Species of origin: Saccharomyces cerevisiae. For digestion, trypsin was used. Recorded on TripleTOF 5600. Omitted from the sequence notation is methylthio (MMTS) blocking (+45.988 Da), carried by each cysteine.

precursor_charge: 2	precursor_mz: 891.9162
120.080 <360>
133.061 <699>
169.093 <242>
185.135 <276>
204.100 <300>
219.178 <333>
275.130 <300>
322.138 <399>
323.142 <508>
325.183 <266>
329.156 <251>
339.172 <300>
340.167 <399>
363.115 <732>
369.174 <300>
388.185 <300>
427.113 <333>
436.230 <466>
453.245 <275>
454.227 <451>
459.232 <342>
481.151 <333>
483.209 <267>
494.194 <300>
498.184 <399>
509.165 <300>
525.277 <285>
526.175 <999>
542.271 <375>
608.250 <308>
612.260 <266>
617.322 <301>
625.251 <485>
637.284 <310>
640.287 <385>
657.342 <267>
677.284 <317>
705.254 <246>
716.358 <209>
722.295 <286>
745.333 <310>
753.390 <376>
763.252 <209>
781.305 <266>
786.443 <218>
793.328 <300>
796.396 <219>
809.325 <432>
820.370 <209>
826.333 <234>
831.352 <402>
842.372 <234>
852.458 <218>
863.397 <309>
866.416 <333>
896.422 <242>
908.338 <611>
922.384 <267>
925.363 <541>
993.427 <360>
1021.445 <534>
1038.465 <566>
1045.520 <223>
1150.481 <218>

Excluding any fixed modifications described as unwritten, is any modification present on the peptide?
No reportable modification.

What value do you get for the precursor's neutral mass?
That works out to 1781.818 Da: (m/z − 1.00728) × 2.

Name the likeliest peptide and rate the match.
{"VCNYVNWIQQTIAAN": "very high, 99%"}

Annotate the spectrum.
  133.061 y1+
  204.100 y2+
  275.130 y3+
  363.115 b3+
  427.113 internal CNY
  498.184 a4+
  526.175 b4+
  542.271 internal NWIQ
  617.322 y6+
  625.251 b5+
  908.338 b7-NH3+
  925.363 b7+
  1021.445 b8-NH3+
  1038.465 b8+